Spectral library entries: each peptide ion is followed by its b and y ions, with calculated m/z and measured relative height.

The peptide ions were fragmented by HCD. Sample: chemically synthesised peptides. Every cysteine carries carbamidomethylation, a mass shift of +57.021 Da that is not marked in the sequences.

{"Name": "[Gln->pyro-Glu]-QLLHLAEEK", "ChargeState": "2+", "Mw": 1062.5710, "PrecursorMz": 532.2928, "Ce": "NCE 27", "mass_to_charge": [363.693, 276.155, 475.266, 589.319, 788.430, 476.235, 588.350, 917.473, 420.235, 147.113, 726.378, 659.388, 405.198, 338.207, 839.462, 225.123, 330.197], "rel_int": [100, 88, 84, 80, 78, 62, 48, 43, 38, 37, 35, 30, 14, 3, 3, 2, 1], "ion": ["y6++", "y2", "b4", "y5", "b7", "y4", "b5", "b8", "y7++", "y1", "y6", "b6", "y3", "b3", "y7", "b2", "b6++"]}

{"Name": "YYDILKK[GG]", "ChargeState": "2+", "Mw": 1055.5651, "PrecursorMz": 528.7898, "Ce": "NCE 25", "mass_to_charge": [730.446, 327.134, 502.335, 442.161, 893.509, 615.419, 389.251, 261.156, 555.245, 447.258, 668.329], "rel_int": [100, 24, 22, 20, 18, 15, 10, 6, 4, 3, 2], "ion": ["y5", "b2", "y3", "b3", "y6", "y4", "y2", "y1", "b4", "y6++", "b5"]}

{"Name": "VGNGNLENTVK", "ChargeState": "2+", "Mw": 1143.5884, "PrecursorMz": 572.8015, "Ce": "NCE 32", "mass_to_charge": [590.314, 1045.527, 874.463, 703.398, 461.272, 147.113, 157.097, 817.441, 988.506, 347.229, 246.181, 271.140, 555.289, 328.162, 442.204, 899.422, 494.757, 437.735, 684.331, 352.203, 798.374], "rel_int": [100, 99, 78, 70, 54, 45, 44, 39, 34, 21, 20, 17, 11, 10, 4, 4, 3, 2, 2, 1, 1], "ion": ["y5", "y10", "y8", "y6", "y4", "y1", "b2", "y7", "y9", "y3", "y2", "b3", "b6", "b4", "b5", "b9", "y9++", "y8++", "b7", "y6++", "b8"]}

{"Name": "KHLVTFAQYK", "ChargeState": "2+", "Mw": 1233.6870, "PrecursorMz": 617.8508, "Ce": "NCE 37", "mass_to_charge": [856.456, 310.176, 969.540, 147.113, 757.388, 266.161, 509.272, 656.340, 438.235, 553.803, 379.245, 797.467, 478.314, 925.525, 1106.599, 726.430, 579.361, 1088.589, 363.719, 485.274, 544.798], "rel_int": [100, 97, 87, 75, 72, 66, 54, 44, 38, 38, 37, 35, 16, 16, 12, 10, 7, 4, 3, 3, 3], "ion": ["y7", "y2", "y8", "y1", "y6", "b2", "y4", "y5", "y3", "y9++", "b3", "b7", "b4", "b8", "y9", "b6", "b5", "b9", "b6++", "y8++", "b9++"]}

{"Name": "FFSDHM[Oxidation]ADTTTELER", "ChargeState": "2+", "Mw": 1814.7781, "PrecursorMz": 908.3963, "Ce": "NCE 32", "mass_to_charge": [1035.495, 849.431, 964.458, 660.298, 175.119, 634.262, 1182.531, 761.328, 417.246, 748.384, 834.862, 647.336, 295.144, 781.297, 546.288, 717.812, 967.361, 304.162, 497.203, 852.334, 1521.649], "rel_int": [100, 48, 40, 31, 27, 26, 23, 19, 18, 18, 15, 11, 10, 10, 6, 6, 6, 5, 3, 3, 3], "ion": ["y9", "y7", "y8", "y11++", "y1", "b5", "y10", "y13++", "y3", "y6", "y14++", "y5", "b2", "b6", "y4", "y12++", "b8", "y2", "b4", "b7", "y13"]}

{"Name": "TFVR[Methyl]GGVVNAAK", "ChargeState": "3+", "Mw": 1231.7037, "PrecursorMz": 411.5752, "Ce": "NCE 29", "mass_to_charge": [492.801, 566.335, 147.113, 218.150, 403.230, 731.420, 502.298, 289.187, 443.267, 249.123, 632.352, 715.410, 508.288, 830.488], "rel_int": [100, 54, 16, 13, 12, 9, 8, 7, 7, 6, 5, 4, 2, 2], "ion": ["y10++", "y11++", "y1", "y2", "y4", "b7", "y5", "y3", "y9++", "b2", "b6", "y8", "b10++", "b8"]}